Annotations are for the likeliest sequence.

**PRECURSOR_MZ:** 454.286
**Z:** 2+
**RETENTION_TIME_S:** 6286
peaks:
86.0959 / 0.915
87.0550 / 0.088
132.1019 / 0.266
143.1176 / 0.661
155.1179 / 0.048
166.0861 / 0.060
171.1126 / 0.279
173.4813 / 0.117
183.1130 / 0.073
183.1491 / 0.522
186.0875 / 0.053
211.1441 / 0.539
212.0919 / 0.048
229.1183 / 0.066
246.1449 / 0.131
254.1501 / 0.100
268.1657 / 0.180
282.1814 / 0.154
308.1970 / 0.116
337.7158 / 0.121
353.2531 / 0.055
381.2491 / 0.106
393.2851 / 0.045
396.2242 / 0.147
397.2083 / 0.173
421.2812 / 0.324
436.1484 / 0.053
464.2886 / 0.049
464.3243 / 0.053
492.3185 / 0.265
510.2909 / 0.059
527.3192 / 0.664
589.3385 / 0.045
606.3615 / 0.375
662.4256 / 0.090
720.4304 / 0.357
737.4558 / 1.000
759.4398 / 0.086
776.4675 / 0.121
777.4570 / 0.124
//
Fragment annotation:
132.1019,y1
246.1449,y2
527.3192,y5
737.4558,y7
171.1126,b2
268.1657,b3
381.2491,b4
662.4256,b7
776.4675,b8
229.1183,y2-NH3
510.2909,y5-NH3
720.4304,y7-NH3
759.4398,b8-NH3
143.1176,a2
353.2531,a4
183.1491,internal-LP-CO
186.0875,internal-AN
211.1441,internal-LP
282.1814,internal-PLA
308.1970,internal-PLP
396.2242,internal-PLAN
421.2812,internal-LPLP
492.3185,internal-PLPLA
606.3615,internal-PLPLAN
86.0959,imm. L/I
87.0550,imm. N
Candidate: GLPLPLANI
Confidence: near certain, 98%
Backbone bonds with an ion: 5 of 8 | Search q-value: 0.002 | Protein: Zinc finger protein 579 (ZNF579, Q8NAF0) | Protein's organism: Homo sapiens | Measured neutral mass: 906.557 Da | Order taken from the database: G1-L2, P5-A7

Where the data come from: Source species: Homo sapiens. Experimental condition: run type: fraction series; strain: SK-N-MC expressing HLA-A*02:01; material: cells; health: Ewing sarcoma; treatment: untreated; extract: HLA class I peptides (bb7.2 immunoprecipitation); fraction: 8. These peptides were analyzed without prior protease digestion. Run on Orbitrap Fusion.